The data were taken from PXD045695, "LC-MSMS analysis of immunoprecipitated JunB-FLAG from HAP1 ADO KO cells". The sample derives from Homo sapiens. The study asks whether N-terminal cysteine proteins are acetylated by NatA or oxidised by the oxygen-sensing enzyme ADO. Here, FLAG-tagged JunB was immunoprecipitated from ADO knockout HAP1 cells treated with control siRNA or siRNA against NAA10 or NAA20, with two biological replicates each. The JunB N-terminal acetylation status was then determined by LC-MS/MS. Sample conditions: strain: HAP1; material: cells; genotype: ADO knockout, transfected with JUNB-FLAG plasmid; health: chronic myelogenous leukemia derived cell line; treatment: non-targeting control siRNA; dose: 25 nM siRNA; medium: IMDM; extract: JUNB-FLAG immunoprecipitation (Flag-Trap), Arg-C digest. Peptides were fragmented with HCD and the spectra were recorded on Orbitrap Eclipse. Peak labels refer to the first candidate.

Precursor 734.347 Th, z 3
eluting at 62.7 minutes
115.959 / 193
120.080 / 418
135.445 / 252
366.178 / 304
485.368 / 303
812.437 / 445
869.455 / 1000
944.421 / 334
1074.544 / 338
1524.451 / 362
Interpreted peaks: 812.437 y6+; 869.455 y7+; 366.178 b3+; 944.421 b9+; 120.080 imm(F)
Proposed sequence: VHEFTGTDGPSGFGFELTFR (low, 60%)